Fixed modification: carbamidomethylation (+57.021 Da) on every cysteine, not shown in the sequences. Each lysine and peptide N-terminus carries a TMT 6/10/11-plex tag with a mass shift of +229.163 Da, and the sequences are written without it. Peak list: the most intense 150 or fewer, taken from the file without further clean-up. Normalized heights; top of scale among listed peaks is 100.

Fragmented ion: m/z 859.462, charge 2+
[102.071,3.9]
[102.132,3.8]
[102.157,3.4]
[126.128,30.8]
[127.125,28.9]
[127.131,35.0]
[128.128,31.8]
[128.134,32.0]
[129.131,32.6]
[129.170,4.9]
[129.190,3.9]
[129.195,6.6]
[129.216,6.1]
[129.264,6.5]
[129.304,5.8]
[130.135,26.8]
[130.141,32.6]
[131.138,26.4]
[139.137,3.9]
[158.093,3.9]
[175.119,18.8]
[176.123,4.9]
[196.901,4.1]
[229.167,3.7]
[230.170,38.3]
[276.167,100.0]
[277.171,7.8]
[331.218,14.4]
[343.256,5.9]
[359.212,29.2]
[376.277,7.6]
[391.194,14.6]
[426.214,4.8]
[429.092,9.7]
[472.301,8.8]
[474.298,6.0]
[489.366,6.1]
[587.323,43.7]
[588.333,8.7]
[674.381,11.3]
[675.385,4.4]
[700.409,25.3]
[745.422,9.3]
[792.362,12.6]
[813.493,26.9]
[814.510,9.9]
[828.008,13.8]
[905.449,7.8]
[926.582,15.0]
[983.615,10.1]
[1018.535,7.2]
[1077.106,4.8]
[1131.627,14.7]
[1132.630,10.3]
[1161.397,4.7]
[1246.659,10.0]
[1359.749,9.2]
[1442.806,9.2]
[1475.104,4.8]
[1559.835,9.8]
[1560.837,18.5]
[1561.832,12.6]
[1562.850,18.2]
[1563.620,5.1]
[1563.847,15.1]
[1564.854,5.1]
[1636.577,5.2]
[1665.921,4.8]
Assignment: EIDLLLGQTDDTR (0.99)
Modified residues: only the fixed ones
Share of listed intensity explained: 68%
Backbone bonds with an ion: 10 of 12
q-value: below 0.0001
Residues the ladder does not order: Q8-D10
Ion assignments:
276.167	y2
587.323	b3
230.170	whole tag
127.131	reporter
130.141	reporter
129.131	reporter
128.134	reporter
128.128	reporter
126.128	reporter
359.212	b1
127.125	reporter
813.493	b5
130.135	reporter
131.138	reporter
700.409	b4
175.119	y1
926.582	b6
391.194	y3
331.218	a1
792.362	y7
983.615	b7
472.301	b2
277.171	y2 isotope
905.449	y8
1018.535	y9
176.123	y1 isotope
158.093	y1-NH3

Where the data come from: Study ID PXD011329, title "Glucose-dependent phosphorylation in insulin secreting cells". In terms of species, the sample is from Rattus norvegicus. Sample details: strain: INS-1E; material: cell lysate; medium: Krebs-Ringer bicarbonate HEPES buffer; multiplexed conditions: high glucose 16.7 mM and low glucose 2.5 mM at 5, 30 and 60 min. The enzyme used for digestion was trypsin. Instrument = LTQ Orbitrap Elite.